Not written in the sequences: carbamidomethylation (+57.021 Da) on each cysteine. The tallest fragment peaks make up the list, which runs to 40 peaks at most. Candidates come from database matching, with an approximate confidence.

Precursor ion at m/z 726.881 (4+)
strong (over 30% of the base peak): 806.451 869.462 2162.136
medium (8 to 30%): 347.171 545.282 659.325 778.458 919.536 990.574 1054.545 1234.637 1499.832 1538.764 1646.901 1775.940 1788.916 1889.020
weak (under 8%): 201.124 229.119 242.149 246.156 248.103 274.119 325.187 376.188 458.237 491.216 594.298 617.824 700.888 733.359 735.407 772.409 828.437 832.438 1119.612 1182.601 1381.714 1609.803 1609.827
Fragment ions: 545.282 [y4+], 659.325 [y5+ +N], 772.409 [y6+ +I], 869.462 [y7+ +P], 1054.545 [y9+ +GQ], 1182.601 [y10+ +Q], 806.451 [b8+], 919.536 [b9+ +L], 990.574 [b10+ +A], 1119.612 [b11+ +E], 1234.637 [b12+ +D], 617.824 [b12++], 1381.714 [b13+ +F], 1609.827 [b15+ +LD], 778.458 [a8+], 201.124 [internal-ID-CO], 229.119 [internal-ID], 242.149 [internal-IQ], 274.119 [internal-WS], 325.187 [internal-PIN], 376.188 [internal-DFL], 491.216 [internal-DFLD]
Top candidate: AIDRGPPVLAEDFLDIQGQPINPWSR
Probability: 99%
Modifications: none
Intensity explained: 65%
Bonds covered: 13 of 25
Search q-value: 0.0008
Taxon: Nematostella vectensis
Measured neutral mass: 2903.495 Da
Order taken from the database: A1-V8, L14-D15, G18-Q19, P23-R26

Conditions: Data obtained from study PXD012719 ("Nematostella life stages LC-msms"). Species sampled: Nematostella vectensis. Peptides were generated by digestion with trypsin. Instrument: Q Exactive. Charge deconvolution was applied to those fragments whose charge was readable.